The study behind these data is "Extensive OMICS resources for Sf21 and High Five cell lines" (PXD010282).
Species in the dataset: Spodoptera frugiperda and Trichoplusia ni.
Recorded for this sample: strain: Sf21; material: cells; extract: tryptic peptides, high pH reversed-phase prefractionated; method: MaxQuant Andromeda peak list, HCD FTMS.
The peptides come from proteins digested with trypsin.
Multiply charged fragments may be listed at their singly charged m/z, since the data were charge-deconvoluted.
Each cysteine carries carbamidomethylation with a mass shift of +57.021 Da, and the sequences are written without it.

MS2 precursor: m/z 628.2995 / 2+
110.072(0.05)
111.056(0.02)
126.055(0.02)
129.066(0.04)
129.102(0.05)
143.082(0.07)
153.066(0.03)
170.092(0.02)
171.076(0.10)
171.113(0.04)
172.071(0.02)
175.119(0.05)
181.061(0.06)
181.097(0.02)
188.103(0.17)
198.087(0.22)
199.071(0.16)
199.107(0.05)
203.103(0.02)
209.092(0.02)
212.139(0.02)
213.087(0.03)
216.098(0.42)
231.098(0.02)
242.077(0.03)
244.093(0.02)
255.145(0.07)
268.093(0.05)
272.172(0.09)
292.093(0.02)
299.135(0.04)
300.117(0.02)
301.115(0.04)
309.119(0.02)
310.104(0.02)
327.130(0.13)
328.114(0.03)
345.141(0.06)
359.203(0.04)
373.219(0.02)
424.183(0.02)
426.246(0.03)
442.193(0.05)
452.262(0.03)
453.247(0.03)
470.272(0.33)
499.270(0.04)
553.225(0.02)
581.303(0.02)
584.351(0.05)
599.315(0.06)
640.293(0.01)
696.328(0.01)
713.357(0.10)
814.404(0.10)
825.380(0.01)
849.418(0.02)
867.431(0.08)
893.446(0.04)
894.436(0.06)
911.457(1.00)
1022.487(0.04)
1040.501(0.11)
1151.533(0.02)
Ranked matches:
- NTEPTNEPTPR: 99%
PTMs: none
Chemical formula: C51H82N16O21
Calculated monoisotopic mass: 1254.5840 Da
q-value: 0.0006
Precursor neutral mass: 1254.584 Da
Annotation: 171.113 is int PT-CO, 175.119 is y1, 181.097 is int PT-H2O, 188.103 is a2, 198.087 is b2-H2O, 199.071 is b2-NH3, 199.107 is int PT, 203.103 is int TE-CO, 213.087 is int TE-H2O, 216.098 is b2, 231.098 is int TE, 244.093 is int NE, 255.145 is y2-NH3, 272.172 is y2, 327.130 is b3-H2O, 328.114 is b3-NH3, 345.141 is b3, 373.219 is y3, 424.183 is b4-H2O, 442.193 is b4, 452.262 is y4-H2O, 453.247 is y4-NH3, 470.272 is y4, 581.303 is y5-H2O, 599.315 is y5, 640.293 is int PTNEPT, 696.328 is y6-NH3, 713.357 is y6, 814.404 is y7, 893.446 is y8-H2O, 894.436 is y8-NH3, 911.457 is y8, 1022.487 is y9-H2O, 1040.501 is y9